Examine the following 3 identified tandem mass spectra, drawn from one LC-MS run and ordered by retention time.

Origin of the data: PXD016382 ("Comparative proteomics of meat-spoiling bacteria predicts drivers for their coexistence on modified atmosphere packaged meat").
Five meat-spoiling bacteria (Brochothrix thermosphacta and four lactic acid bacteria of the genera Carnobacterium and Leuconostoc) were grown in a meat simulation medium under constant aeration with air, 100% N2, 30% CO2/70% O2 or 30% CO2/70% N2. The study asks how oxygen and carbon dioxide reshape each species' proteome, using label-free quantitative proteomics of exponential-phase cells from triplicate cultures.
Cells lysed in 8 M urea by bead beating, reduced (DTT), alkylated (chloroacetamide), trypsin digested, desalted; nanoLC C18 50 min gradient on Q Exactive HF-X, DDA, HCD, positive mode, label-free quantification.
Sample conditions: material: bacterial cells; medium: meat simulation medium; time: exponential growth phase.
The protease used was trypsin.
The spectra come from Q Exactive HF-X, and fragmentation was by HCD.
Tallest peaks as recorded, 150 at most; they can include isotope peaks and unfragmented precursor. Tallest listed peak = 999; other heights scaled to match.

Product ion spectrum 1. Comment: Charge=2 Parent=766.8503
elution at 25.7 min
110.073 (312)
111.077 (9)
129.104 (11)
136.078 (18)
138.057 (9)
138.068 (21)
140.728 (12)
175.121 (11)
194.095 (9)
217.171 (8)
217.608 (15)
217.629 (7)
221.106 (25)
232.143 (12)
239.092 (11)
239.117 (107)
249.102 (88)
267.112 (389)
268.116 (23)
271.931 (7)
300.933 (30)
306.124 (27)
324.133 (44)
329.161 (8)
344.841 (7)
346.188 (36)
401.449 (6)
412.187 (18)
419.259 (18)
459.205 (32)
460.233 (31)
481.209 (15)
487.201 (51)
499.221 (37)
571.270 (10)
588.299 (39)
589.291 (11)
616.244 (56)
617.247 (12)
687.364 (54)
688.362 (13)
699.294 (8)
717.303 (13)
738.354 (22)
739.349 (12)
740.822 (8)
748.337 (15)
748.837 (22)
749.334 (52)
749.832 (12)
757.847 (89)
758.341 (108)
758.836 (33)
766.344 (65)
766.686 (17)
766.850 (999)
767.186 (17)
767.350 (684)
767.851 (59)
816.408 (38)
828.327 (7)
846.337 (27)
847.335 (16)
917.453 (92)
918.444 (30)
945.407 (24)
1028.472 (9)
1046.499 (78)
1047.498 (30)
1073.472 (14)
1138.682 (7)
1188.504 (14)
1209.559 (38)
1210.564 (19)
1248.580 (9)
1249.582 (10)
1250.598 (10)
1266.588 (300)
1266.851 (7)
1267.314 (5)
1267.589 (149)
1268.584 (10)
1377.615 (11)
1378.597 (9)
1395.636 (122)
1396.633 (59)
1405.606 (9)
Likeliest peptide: HEGYETEVQNNGR
Estimated confidence: secure
Peak labels:
ion	m/z
immonium H	110.073
immonium H isotope	111.077
immonium Y	136.078
y(1)	175.121
y(2)	232.143
a(2)	239.117
b(2)-H2O	249.102
b(2)	267.112
b(2) isotope	268.116
b(3)-H2O	306.124
b(3)	324.133
y(3)-NH3	329.161
y(3)	346.188
a(4)	459.205
y(4)	460.233
b(4)	487.201
y(5)-NH3	571.270
b(5)	616.244
b(5) isotope	617.247
y(6)	687.364
y(6) isotope	688.362
precursor-H2O 2+	757.847
precursor-NH3 2+	758.341
precursor-NH3 2+ isotope	758.836
precursor 2+	766.850
precursor 2+ isotope	767.350
precursor 2+ 2nd isotope	767.851
y(7)	816.408
b(7)-H2O	828.327
b(7)	846.337
b(7) isotope	847.335
y(8)	917.453
b(8)	945.407
y(9)	1046.499
y(9) isotope	1047.498
b(9)	1073.472
y(10)	1209.559
y(10) isotope	1210.564
y(11)-H2O	1248.580
y(11)-H2O isotope	1249.582
y(11)	1266.588
y(11) isotope	1267.589
y(11) 2nd isotope	1268.584
y(12)-H2O	1377.615
y(12)-NH3	1378.597
y(12)	1395.636
y(12) isotope	1396.633

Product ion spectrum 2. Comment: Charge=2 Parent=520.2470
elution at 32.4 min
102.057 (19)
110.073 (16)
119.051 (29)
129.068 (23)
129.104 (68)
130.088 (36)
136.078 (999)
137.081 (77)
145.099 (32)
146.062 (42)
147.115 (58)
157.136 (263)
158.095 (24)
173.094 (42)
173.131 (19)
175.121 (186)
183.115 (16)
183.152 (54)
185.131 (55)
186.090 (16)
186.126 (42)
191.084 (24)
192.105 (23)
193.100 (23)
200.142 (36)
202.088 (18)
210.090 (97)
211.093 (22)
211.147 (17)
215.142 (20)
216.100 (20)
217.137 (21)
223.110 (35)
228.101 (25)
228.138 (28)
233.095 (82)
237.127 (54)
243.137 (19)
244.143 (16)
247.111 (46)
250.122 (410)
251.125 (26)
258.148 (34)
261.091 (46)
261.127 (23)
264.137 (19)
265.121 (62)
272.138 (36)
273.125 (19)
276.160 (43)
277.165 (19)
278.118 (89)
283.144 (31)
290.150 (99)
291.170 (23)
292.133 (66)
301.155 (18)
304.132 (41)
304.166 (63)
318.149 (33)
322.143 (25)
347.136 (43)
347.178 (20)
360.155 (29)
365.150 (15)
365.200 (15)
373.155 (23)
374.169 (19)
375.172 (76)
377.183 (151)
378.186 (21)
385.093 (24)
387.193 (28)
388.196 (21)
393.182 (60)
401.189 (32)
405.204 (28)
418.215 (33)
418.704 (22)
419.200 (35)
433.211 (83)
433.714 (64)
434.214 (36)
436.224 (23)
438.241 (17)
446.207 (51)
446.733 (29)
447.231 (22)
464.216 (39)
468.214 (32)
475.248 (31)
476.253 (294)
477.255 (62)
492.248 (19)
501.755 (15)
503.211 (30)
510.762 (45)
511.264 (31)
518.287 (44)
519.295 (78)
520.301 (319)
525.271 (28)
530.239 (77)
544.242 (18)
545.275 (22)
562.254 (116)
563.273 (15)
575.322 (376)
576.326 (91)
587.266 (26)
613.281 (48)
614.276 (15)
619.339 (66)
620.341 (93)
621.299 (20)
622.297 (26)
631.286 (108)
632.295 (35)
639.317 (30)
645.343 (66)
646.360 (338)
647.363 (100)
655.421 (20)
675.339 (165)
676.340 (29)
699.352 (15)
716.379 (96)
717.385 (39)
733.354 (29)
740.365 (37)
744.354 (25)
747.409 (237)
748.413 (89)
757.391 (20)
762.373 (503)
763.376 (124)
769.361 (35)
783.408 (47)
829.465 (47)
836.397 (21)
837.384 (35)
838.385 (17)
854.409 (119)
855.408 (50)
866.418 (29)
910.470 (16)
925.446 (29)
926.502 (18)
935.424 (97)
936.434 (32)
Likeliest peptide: NYSLEEER
Estimated confidence: secure
Peak labels:
ion	m/z
immonium E	102.057
immonium Y	136.078
immonium Y isotope	137.081
y(1)-NH3	158.095
y(1)	175.121
a(2)	250.122
a(2) isotope	251.125
b(2)-NH3	261.091
b(2)	278.118
y(2)	304.166
b(3)-H2O	347.136
b(3)	365.150
y(3)	433.211
y(3) isotope	434.214
y(4)-H2O	544.242
y(4)	562.254
y(5)	675.339
y(5) isotope	676.340
y(6)	762.373
y(6) isotope	763.376
y(7)	925.446

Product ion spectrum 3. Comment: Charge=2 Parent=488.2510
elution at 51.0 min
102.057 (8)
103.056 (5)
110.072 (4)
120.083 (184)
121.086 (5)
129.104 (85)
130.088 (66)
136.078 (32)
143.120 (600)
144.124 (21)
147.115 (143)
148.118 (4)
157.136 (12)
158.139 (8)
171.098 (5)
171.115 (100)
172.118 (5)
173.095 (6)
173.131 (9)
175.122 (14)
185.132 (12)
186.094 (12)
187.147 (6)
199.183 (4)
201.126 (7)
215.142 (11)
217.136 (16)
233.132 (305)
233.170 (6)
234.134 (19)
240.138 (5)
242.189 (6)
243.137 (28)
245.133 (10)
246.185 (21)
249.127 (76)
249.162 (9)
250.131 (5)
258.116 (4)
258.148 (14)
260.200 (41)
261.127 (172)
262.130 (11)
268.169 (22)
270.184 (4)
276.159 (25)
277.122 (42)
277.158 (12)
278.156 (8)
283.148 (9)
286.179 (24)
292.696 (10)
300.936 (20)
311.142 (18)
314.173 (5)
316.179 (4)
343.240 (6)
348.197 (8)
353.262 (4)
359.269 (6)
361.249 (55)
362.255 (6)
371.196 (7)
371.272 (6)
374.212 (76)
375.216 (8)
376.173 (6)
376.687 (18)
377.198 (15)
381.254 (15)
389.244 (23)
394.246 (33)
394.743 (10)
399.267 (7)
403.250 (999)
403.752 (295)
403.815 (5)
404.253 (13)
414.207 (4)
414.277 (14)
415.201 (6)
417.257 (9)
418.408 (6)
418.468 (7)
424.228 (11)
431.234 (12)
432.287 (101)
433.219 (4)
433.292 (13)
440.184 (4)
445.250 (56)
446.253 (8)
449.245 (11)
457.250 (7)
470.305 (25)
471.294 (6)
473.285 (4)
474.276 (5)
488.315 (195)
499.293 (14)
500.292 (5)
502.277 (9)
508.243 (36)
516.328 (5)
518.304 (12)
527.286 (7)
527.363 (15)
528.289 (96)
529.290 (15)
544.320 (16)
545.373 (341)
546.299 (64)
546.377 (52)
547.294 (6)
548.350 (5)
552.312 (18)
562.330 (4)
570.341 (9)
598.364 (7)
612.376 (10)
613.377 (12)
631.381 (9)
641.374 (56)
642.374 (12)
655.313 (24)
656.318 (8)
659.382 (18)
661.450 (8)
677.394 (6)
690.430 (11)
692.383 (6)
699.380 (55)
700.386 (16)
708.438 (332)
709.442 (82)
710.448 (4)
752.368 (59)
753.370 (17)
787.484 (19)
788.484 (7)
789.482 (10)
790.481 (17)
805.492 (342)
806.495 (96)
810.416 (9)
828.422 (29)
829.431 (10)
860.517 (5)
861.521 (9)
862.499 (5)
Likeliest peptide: FEFYLEK
Estimated confidence: probable
Peak labels:
ion	m/z
immonium E	102.057
immonium F	120.083
immonium F isotope	121.086
y(1)-H2O	129.104
y(1)-NH3	130.088
immonium Y	136.078
y(1)	147.115
y(1) isotope	148.118
a(2)	249.127
a(2) isotope	250.131
y(2)-H2O	258.148
y(2)	276.159
b(2)	277.122
y(3)	389.244
y(4)	552.312
y(5)	699.380
y(5) isotope	700.386
y(6)-H2O	810.416
y(6)	828.422
y(6) isotope	829.431
Probable second peptide in the scan: GIPYLATIK/2 at m/z 488.30, with b(2) 171.115, y(2) 260.200, b(3) 268.169, y(3) 361.249, b(4) 431.234, y(4) 432.287, b(5) 544.320, y(5) 545.373, y(6) 708.438, y(7) 805.492